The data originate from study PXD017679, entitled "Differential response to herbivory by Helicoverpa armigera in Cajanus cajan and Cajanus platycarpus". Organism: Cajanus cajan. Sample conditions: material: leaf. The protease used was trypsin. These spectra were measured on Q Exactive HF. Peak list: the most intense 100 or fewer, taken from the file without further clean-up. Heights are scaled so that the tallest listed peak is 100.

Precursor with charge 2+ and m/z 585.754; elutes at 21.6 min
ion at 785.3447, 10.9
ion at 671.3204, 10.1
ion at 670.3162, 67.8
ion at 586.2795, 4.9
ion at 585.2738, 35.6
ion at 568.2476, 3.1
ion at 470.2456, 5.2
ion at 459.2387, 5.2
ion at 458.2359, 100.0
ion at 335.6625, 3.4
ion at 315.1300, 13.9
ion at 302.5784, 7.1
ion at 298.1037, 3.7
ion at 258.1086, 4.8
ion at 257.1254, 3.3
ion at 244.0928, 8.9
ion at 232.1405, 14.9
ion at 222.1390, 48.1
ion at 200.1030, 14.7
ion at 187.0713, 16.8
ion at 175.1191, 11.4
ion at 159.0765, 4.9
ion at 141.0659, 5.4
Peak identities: a2 (159.0765); y1 (175.1191); b2 (187.0713); int(AQ) (200.1030); y2 (232.1405); int(QD) (244.0928); b3 (258.1086); int(DAQ) (315.1300); y6++ (335.6625); y4 (458.2359); y4 iso1 (459.2387); y6 (670.3162); y6 iso1 (671.3204); y7 (785.3447)
Suggested sequence: ADAQDPDPEGR (0.99)
Modified residues: none; Theoretical neutral mass: 1169.4949 Da; Matched intensity: 71%; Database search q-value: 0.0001; Protein match: Thylakoid lumenal 29 kDa protein, chloroplastic (KK1_005204, A0A151U028); Organism: Cajanus cajan